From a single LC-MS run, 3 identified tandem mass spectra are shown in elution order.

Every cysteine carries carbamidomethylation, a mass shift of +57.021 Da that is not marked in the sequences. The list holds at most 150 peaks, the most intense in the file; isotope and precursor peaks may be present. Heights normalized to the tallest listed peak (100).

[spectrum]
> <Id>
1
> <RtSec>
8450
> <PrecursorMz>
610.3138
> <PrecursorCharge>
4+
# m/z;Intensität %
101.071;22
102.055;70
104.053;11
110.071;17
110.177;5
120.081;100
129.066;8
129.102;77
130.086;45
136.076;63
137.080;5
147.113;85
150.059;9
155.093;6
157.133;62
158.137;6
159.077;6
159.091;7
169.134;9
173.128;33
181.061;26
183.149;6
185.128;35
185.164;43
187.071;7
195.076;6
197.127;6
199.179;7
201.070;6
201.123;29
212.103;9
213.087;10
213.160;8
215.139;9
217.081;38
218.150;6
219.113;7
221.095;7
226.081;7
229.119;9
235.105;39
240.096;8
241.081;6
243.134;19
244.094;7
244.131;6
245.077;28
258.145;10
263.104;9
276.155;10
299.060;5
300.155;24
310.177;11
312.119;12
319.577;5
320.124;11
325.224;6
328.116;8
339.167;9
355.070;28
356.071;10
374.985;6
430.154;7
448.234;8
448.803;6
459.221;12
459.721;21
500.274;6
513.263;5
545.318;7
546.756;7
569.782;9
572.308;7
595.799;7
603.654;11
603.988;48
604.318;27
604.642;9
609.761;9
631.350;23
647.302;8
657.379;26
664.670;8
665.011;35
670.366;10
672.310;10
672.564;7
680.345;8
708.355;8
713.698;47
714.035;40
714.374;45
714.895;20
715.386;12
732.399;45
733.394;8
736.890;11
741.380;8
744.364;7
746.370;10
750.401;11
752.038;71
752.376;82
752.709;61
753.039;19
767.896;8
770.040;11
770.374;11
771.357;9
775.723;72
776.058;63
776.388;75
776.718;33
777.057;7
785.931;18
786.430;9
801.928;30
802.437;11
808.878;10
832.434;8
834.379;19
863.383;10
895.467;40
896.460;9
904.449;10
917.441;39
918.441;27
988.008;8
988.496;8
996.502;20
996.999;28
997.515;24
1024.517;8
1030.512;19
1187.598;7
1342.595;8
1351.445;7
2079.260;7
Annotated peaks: 147.113 -> y1, 218.150 -> y2, 631.350 -> y6, 732.399 -> y7, 895.467 -> y8, 448.234 -> y8(2+), 1024.517 -> y9, 569.782 -> y10(2+), 996.502 -> y18(2+), 664.670 -> y18(3+), 713.698 -> y19(3+), 752.038 -> y20(3+), 775.723 -> y21(3+), 185.128 -> b2, 300.155 -> b3, 904.449 -> b16(2+), 129.102 -> y1-H2O, 130.086 -> y1-NH3, 201.123 -> y2-NH3, 258.145 -> y3-NH3, 988.008 -> y18-NH3(2+), 670.366 -> b7-H2O, 157.133 -> a2, 101.071 -> int GA-CO, 129.066 -> int GA, 159.077 -> int AD-CO, 185.164 -> int VI-CO, 187.071 -> int AD, 213.160 -> int VI, 215.139 -> int IE-CO, 217.081 -> int ED-CO, 226.081 -> int NE-H2O, 235.105 -> int DF-CO, 243.134 -> int IE, 244.094 -> int NE, 245.077 -> int ED, 263.104 -> int DF, 320.124 -> int DFG, 102.055 -> E immonium, 120.081 -> F immonium, 136.076 -> Y immonium, 137.080 -> Y immonium iso1, 158.137 -> a2 iso1, 714.035 -> y19(3+) iso1, 714.374 -> y19(3+) iso2, 752.376 -> y20(3+) iso1, 752.709 -> y20(3+) iso2, 753.039 -> y20(3+) iso3, 776.058 -> y21(3+) iso1, 776.388 -> y21(3+) iso2, 776.718 -> y21(3+) iso3, 996.999 -> y18(2+) iso1
First choice: IADFGLARVIEDNEYTAREGAK, strong
Intensity explained: 63%

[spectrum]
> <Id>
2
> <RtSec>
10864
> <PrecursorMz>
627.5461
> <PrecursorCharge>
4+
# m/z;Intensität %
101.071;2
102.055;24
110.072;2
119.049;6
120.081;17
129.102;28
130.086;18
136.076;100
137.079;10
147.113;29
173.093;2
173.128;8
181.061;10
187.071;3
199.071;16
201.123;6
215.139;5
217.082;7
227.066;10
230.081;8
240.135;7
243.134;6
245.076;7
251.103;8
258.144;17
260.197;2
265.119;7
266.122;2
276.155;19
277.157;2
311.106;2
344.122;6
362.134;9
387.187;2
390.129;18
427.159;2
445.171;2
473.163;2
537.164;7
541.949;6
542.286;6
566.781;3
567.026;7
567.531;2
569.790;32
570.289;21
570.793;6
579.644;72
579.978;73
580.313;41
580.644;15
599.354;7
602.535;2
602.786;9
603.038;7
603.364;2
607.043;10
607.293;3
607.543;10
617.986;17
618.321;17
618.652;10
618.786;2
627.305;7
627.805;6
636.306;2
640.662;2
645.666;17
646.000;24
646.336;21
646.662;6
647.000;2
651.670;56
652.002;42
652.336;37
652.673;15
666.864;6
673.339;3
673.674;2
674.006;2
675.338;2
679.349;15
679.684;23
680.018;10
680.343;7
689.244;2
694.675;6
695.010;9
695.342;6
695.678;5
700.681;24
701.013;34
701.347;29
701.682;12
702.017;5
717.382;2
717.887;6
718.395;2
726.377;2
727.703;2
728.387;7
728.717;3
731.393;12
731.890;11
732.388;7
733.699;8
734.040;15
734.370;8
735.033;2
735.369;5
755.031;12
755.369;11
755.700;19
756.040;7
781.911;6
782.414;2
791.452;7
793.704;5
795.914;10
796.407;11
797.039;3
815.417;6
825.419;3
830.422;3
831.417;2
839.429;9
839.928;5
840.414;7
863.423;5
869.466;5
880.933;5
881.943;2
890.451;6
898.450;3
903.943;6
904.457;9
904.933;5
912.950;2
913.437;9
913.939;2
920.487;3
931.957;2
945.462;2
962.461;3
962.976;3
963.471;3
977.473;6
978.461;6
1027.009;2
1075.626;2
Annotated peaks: 147.113 -> y1, 276.155 -> y2, 890.451 -> y7, 569.790 -> y9(2+), 541.949 -> y13(3+), 579.644 -> y14(3+), 617.986 -> y15(3+), 651.670 -> y16(3+), 700.681 -> y17(3+), 755.031 -> y18(3+), 245.076 -> b2, 129.102 -> y1-H2O, 130.086 -> y1-NH3, 258.144 -> y2-H2O, 387.187 -> y3-H2O, 675.338 -> y11-NH3(2+), 227.066 -> b2-H2O, 390.129 -> b3-H2O, 537.164 -> b4-H2O, 618.786 -> b10-H2O(2+), 978.461 -> b16-H2O(2+), 102.055 -> a1, 217.082 -> a2, 215.139 -> int TL, 311.106 -> int YM[+15.9949], 120.081 -> F immonium, 136.076 -> Y immonium, 137.079 -> Y immonium iso1, 277.157 -> y2 iso1, 542.286 -> y13(3+) iso1, 570.289 -> y9(2+) iso1, 570.793 -> y9(2+) iso2, 579.978 -> y14(3+) iso1, 580.313 -> y14(3+) iso2, 580.644 -> y14(3+) iso3, 618.321 -> y15(3+) iso1, 618.652 -> y15(3+) iso2, 652.002 -> y16(3+) iso1, 652.336 -> y16(3+) iso2, 652.673 -> y16(3+) iso3, 701.013 -> y17(3+) iso1, 701.347 -> y17(3+) iso2, 701.682 -> y17(3+) iso3, 755.369 -> y18(3+) iso1, 755.700 -> y18(3+) iso2, 756.040 -> y18(3+) iso3
First choice: EDYM[+15.9949]TDLRTLDTFLRSEEEK, very strong
Intensity explained: 61%

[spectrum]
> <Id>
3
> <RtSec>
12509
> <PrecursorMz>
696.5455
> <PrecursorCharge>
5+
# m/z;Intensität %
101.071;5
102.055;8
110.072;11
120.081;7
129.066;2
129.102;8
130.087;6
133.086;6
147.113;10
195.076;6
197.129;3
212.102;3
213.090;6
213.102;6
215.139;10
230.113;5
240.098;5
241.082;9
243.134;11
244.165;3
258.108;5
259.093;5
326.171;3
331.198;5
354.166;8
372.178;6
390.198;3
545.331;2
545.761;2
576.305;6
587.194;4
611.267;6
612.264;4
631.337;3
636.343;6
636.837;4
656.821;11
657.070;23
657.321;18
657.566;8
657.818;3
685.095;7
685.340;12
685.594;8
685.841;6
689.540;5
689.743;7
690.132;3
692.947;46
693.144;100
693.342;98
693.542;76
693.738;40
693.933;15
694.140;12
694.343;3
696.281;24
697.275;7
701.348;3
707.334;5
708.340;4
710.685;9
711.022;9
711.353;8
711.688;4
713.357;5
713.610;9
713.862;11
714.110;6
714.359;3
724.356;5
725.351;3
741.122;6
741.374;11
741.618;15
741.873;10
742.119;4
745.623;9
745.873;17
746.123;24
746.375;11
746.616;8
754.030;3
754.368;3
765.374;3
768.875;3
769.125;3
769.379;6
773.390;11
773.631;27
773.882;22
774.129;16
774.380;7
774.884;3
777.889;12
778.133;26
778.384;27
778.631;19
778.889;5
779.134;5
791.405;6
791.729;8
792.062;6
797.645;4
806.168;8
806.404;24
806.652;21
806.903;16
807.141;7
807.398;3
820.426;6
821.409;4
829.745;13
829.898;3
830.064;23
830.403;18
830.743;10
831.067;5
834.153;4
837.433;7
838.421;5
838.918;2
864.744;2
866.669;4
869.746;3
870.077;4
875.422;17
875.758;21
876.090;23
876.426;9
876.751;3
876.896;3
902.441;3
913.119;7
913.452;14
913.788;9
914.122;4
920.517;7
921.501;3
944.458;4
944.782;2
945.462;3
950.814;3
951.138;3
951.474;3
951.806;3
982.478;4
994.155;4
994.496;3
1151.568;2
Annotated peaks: 147.113 -> y1, 390.198 -> y3, 631.337 -> y5, 636.343 -> y10(2+), 765.374 -> y12(2+), 829.898 -> y13(2+), 710.685 -> y17(3+), 791.405 -> y19(3+), 829.745 -> y20(3+), 875.422 -> y21(3+), 913.119 -> y22(3+), 950.814 -> y23(3+), 258.108 -> b2, 869.746 -> b21(3+), 129.102 -> y1-H2O, 130.087 -> y1-NH3, 240.098 -> b2-H2O, 241.082 -> b2-NH3, 354.166 -> b3-NH3, 611.267 -> b5-H2O, 724.356 -> b6-H2O, 837.433 -> b7-H2O, 838.421 -> b7-NH3, 545.761 -> b9-NH3(2+), 902.441 -> b15-NH3(2+), 101.071 -> a1, 230.113 -> a2, 692.947 -> prec-H2O(5+), 693.144 -> prec-NH3(5+), 372.178 -> int ELE, 102.055 -> E immonium, 110.072 -> H immonium, 693.342 -> prec-NH3(5+) iso1, 693.542 -> prec-NH3(5+) iso2, 693.738 -> prec-NH3(5+) iso3, 711.022 -> y17(3+) iso1, 711.353 -> y17(3+) iso2, 711.688 -> y17(3+) iso3, 870.077 -> b21(3+) iso1, 875.758 -> y21(3+) iso1, 876.090 -> y21(3+) iso2, 876.426 -> y21(3+) iso3, 913.452 -> y22(3+) iso1, 913.788 -> y22(3+) iso2, 914.122 -> y22(3+) iso3
First choice: QELEEILHDLESRVEEEEERNQILQNEK, very strong
Intensity explained: 43%

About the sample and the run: The sample comes from Homo sapiens. The sample: method: Q Exactive, LC-MS/MS. Protease used: trypsin. Precursor fragmentation: HCD.